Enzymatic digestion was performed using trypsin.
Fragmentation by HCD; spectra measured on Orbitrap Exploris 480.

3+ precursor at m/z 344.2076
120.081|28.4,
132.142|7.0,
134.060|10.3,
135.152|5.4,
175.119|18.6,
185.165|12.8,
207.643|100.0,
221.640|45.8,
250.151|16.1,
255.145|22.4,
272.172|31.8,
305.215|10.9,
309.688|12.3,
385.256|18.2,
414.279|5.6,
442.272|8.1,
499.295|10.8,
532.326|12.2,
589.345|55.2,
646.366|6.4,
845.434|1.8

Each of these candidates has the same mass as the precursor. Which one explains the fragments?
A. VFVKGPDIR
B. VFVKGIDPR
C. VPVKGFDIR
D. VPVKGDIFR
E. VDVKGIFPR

Best fit: E

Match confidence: very likely
Annotation: y1 +R = 175.12 | y2 +P = 272.17 | y4 +IF = 532.33 | y5 +G = 589.35 | b4 = 442.27 | b4^2 = 221.64 | b5 +G = 499.30 | b5^2 = 250.15 | y2-17 = 255.15 | imm F = 120.08